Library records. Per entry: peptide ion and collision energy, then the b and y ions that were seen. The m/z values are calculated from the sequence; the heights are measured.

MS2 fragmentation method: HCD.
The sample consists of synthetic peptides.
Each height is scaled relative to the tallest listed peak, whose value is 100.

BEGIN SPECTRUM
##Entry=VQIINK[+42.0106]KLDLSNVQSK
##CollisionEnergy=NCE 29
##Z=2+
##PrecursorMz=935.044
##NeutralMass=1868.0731
m/z 147.113 intensidad 4 (y1)
m/z 228.134 intensidad 100 (b2)
m/z 234.145 intensidad 26 (y2)
m/z 341.218 intensidad 65 (b3)
m/z 362.203 intensidad 26 (y3)
m/z 454.302 intensidad 12 (b4)
m/z 461.272 intensidad 7 (y4)
m/z 568.345 intensidad 5 (b5)
m/z 575.315 intensidad 4 (y5)
m/z 662.347 intensidad 24 (y6)
m/z 704.912 intensidad 4 (b12++)
m/z 708.396 intensidad 14 (y12++)
m/z 738.451 intensidad 21 (b6)
m/z 754.446 intensidad 11 (b13++)
m/z 764.938 intensidad 25 (y13++)
m/z 775.431 intensidad 22 (y7)
m/z 821.480 intensidad 38 (y14++)
m/z 885.510 intensidad 7 (y15++)
m/z 890.458 intensidad 31 (y8)
m/z 979.630 intensidad 17 (b8)
m/z 1003.542 intensidad 40 (y9)
m/z 1094.657 intensidad 17 (b9)
m/z 1131.637 intensidad 40 (y10)
m/z 1207.741 intensidad 6 (b10)
m/z 1301.742 intensidad 14 (y11)
m/z 1415.785 intensidad 34 (y12)
m/z 1507.884 intensidad 5 (b13)
m/z 1528.869 intensidad 17 (y13)
m/z 1641.953 intensidad 6 (y14)
END SPECTRUM

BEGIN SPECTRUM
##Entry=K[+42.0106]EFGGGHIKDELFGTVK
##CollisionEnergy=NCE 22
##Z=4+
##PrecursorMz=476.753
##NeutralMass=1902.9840
m/z 147.113 intensidad 14 (y1)
m/z 246.181 intensidad 3 (y2)
m/z 276.163 intensidad 30 (y5++)
m/z 300.155 intensidad 28 (b2)
m/z 332.705 intensidad 3 (y6++)
m/z 347.229 intensidad 4 (y3)
m/z 378.177 intensidad 15 (b7++)
m/z 404.250 intensidad 83 (y4)
m/z 414.203 intensidad 10 (b11+++)
m/z 429.575 intensidad 8 (y11+++)
m/z 447.224 intensidad 3 (b3)
m/z 451.898 intensidad 85 (b12+++)
m/z 486.596 intensidad 13 (y14+++)
m/z 500.921 intensidad 33 (b13+++)
m/z 518.787 intensidad 3 (y9++)
m/z 535.619 intensidad 100 (y15+++)
m/z 551.319 intensidad 100 (y5)
m/z 556.280 intensidad 10 (b10++)
m/z 575.329 intensidad 22 (y10++)
m/z 578.633 intensidad 3 (y16+++)
m/z 620.801 intensidad 27 (b11++)
m/z 664.403 intensidad 12 (y6)
m/z 677.344 intensidad 32 (b12++)
m/z 729.391 intensidad 15 (y14++)
m/z 829.912 intensidad 9 (b15++)
END SPECTRUM

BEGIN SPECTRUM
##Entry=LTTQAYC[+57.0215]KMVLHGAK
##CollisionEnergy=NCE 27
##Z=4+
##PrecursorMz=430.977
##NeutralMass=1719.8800
m/z 147.113 intensidad 17 (y1)
m/z 215.139 intensidad 18 (b2)
m/z 218.150 intensidad 2 (y2)
m/z 275.171 intensidad 20 (y3)
m/z 412.230 intensidad 19 (y4)
m/z 442.263 intensidad 4 (y8++)
m/z 469.241 intensidad 3 (y12+++)
m/z 502.923 intensidad 23 (y13+++)
m/z 522.278 intensidad 24 (y9++)
m/z 536.606 intensidad 11 (y14+++)
m/z 603.810 intensidad 26 (y10++)
m/z 624.383 intensidad 15 (y6)
m/z 639.328 intensidad 100 (y11++)
m/z 703.358 intensidad 61 (y12++)
m/z 753.881 intensidad 17 (y13++)
m/z 755.423 intensidad 22 (y7)
m/z 883.518 intensidad 9 (y8)
m/z 1043.549 intensidad 3 (y9)
END SPECTRUM

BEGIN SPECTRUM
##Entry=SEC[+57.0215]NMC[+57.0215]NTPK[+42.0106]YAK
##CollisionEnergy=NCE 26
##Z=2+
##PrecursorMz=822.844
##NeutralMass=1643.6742
m/z 147.113 intensidad 15 (y1)
m/z 217.082 intensidad 15 (b2)
m/z 218.150 intensidad 34 (y2)
m/z 377.113 intensidad 25 (b3)
m/z 381.213 intensidad 32 (y3)
m/z 491.155 intensidad 7 (b4)
m/z 622.196 intensidad 30 (b5)
m/z 648.372 intensidad 94 (y5)
m/z 714.807 intensidad 31 (y11++)
m/z 749.419 intensidad 23 (y6)
m/z 863.462 intensidad 45 (y7)
m/z 997.317 intensidad 7 (b8)
m/z 1023.493 intensidad 100 (y8)
m/z 1154.533 intensidad 48 (y9)
m/z 1268.576 intensidad 34 (y10)
m/z 1428.607 intensidad 5 (y11)
END SPECTRUM

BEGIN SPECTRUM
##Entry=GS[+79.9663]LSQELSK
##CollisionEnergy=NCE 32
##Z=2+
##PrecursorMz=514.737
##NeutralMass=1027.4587
m/z 147.113 intensidad 12 (y1)
m/z 225.027 intensidad 1 (b2)
m/z 234.145 intensidad 24 (y2)
m/z 347.229 intensidad 12 (y3)
m/z 476.271 intensidad 12 (y4)
m/z 604.330 intensidad 14 (y5)
m/z 691.362 intensidad 100 (y6)
m/z 804.446 intensidad 4 (y7)
END SPECTRUM

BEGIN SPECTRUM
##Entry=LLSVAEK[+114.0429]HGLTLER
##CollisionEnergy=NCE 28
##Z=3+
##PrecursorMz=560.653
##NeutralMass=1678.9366
m/z 175.119 intensidad 2 (y1)
m/z 227.175 intensidad 12 (b2)
m/z 314.207 intensidad 3 (b3)
m/z 413.233 intensidad 1 (y7++)
m/z 518.293 intensidad 2 (y4)
m/z 534.301 intensidad 5 (y8++)
m/z 598.823 intensidad 5 (y9++)
m/z 631.377 intensidad 1 (y5)
m/z 634.341 intensidad 27 (y10++)
m/z 683.875 intensidad 13 (y11++)
m/z 688.399 intensidad 6 (y6)
m/z 727.392 intensidad 100 (y12++)
m/z 783.934 intensidad 15 (y13++)
m/z 825.458 intensidad 6 (y7)
m/z 1067.596 intensidad 1 (y8)
END SPECTRUM

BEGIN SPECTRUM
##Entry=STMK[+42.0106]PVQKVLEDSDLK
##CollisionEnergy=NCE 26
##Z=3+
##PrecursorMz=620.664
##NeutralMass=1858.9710
m/z 147.113 intensidad 5 (y1)
m/z 189.087 intensidad 20 (b2)
m/z 260.197 intensidad 22 (y2)
m/z 462.256 intensidad 7 (y4)
m/z 490.233 intensidad 9 (b4)
m/z 521.292 intensidad 1 (b9++)
m/z 523.790 intensidad 1 (y9++)
m/z 577.283 intensidad 5 (y5)
m/z 587.819 intensidad 3 (y10++)
m/z 685.880 intensidad 100 (y12++)
m/z 706.325 intensidad 13 (y6)
m/z 770.933 intensidad 47 (y13++)
m/z 814.413 intensidad 3 (b7)
m/z 819.409 intensidad 20 (y7)
m/z 836.453 intensidad 71 (y14++)
m/z 886.977 intensidad 3 (y15++)
m/z 918.478 intensidad 9 (y8)
m/z 942.508 intensidad 1 (b8)
m/z 1046.573 intensidad 4 (y9)
m/z 1174.631 intensidad 3 (y10)
m/z 1370.753 intensidad 9 (y12)
END SPECTRUM

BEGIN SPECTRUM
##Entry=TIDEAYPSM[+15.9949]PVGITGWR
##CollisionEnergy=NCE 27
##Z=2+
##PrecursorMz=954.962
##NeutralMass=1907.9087
m/z 175.119 intensidad 5 (y1)
m/z 215.139 intensidad 5 (b2)
m/z 330.166 intensidad 8 (b3)
m/z 418.220 intensidad 5 (y3)
m/z 459.209 intensidad 8 (b4)
m/z 519.267 intensidad 12 (y4)
m/z 530.246 intensidad 16 (b5)
m/z 608.811 intensidad 19 (y11++)
m/z 689.373 intensidad 11 (y6)
m/z 690.342 intensidad 16 (y12++)
m/z 693.309 intensidad 8 (b6)
m/z 790.362 intensidad 2 (b7)
m/z 885.494 intensidad 34 (y8)
m/z 1024.429 intensidad 2 (b9)
m/z 1032.530 intensidad 3 (y9)
m/z 1119.562 intensidad 5 (y10)
m/z 1216.614 intensidad 100 (y11)
m/z 1220.550 intensidad 1 (b11)
m/z 1379.678 intensidad 13 (y12)
m/z 1450.715 intensidad 5 (y13)
m/z 1694.784 intensidad 2 (y15)
END SPECTRUM

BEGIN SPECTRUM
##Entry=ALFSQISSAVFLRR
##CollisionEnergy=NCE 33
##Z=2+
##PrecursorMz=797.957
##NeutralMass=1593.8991
m/z 175.119 intensidad 100 (y1)
m/z 185.128 intensidad 53 (b2)
m/z 332.197 intensidad 31 (b3)
m/z 419.229 intensidad 12 (b4)
m/z 547.287 intensidad 25 (b5)
m/z 588.846 intensidad 9 (y10++)
m/z 632.362 intensidad 45 (y11++)
m/z 705.896 intensidad 69 (y12++)
m/z 762.438 intensidad 19 (y13++)
m/z 848.510 intensidad 11 (y7)
m/z 935.542 intensidad 49 (y8)
m/z 1048.626 intensidad 11 (y9)
m/z 1263.717 intensidad 12 (y11)
m/z 1420.795 intensidad 25 (b13)
END SPECTRUM

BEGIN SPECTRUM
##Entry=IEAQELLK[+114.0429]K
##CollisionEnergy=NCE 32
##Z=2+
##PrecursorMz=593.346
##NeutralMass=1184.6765
m/z 147.113 intensidad 15 (y1)
m/z 243.134 intensidad 86 (b2)
m/z 314.171 intensidad 14 (b3)
m/z 389.251 intensidad 49 (y2)
m/z 436.764 intensidad 4 (y6++)
m/z 442.230 intensidad 9 (b4)
m/z 472.282 intensidad 6 (y7++)
m/z 502.335 intensidad 33 (y3)
m/z 571.272 intensidad 6 (b5)
m/z 615.419 intensidad 31 (y4)
m/z 684.356 intensidad 6 (b6)
m/z 744.461 intensidad 53 (y5)
m/z 797.440 intensidad 13 (b7)
m/z 872.520 intensidad 23 (y6)
m/z 943.557 intensidad 100 (y7)
m/z 1072.600 intensidad 35 (y8)
END SPECTRUM

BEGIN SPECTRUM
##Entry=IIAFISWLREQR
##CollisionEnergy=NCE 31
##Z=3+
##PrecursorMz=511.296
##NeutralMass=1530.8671
m/z 175.119 intensidad 3 (y1)
m/z 227.175 intensidad 7 (b2)
m/z 298.213 intensidad 1 (b3)
m/z 303.178 intensidad 8 (y2)
m/z 487.762 intensidad 3 (y7++)
m/z 544.304 intensidad 5 (y8++)
m/z 617.838 intensidad 14 (y9++)
m/z 653.357 intensidad 100 (y10++)
m/z 709.899 intensidad 22 (y11++)
END SPECTRUM

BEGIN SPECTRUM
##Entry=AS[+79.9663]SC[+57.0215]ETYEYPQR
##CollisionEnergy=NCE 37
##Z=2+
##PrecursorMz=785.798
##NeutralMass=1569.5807
m/z 175.119 intensidad 34 (y1)
m/z 303.178 intensidad 6 (y2)
m/z 400.230 intensidad 100 (y3)
m/z 563.294 intensidad 94 (y4)
m/z 692.336 intensidad 55 (y5)
m/z 855.400 intensidad 79 (y6)
m/z 956.447 intensidad 100 (y7)
m/z 1085.490 intensidad 48 (y8)
m/z 1245.521 intensidad 17 (y9)
m/z 1332.552 intensidad 3 (y10)
END SPECTRUM

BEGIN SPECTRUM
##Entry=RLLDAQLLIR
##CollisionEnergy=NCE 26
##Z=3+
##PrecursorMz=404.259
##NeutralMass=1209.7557
m/z 175.119 intensidad 21 (y1)
m/z 201.147 intensidad 4 (y3++)
m/z 249.655 intensidad 2 (b4++)
m/z 257.689 intensidad 4 (y4++)
m/z 270.192 intensidad 11 (b2)
m/z 285.174 intensidad 6 (b5++)
m/z 288.203 intensidad 40 (y2)
m/z 383.277 intensidad 17 (b3)
m/z 401.287 intensidad 92 (y3)
m/z 498.303 intensidad 100 (b4)
m/z 514.371 intensidad 96 (y4)
m/z 569.341 intensidad 52 (b5)
m/z 642.430 intensidad 10 (y5)
m/z 697.399 intensidad 59 (b6)
m/z 810.483 intensidad 11 (b7)
END SPECTRUM

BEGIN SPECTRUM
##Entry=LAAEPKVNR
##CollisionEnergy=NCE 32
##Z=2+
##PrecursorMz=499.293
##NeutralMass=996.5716
m/z 175.119 intensidad 5 (y1)
m/z 185.128 intensidad 29 (b2)
m/z 256.166 intensidad 21 (b3)
m/z 289.162 intensidad 2 (y2)
m/z 307.193 intensidad 29 (y5++)
m/z 371.714 intensidad 2 (y6++)
m/z 385.208 intensidad 5 (b4)
m/z 388.230 intensidad 5 (y3)
m/z 407.233 intensidad 19 (y7++)
m/z 442.751 intensidad 29 (y8++)
m/z 516.325 intensidad 5 (y4)
m/z 613.378 intensidad 100 (y5)
m/z 742.421 intensidad 12 (y6)
m/z 813.458 intensidad 36 (y7)
m/z 884.495 intensidad 10 (y8)
END SPECTRUM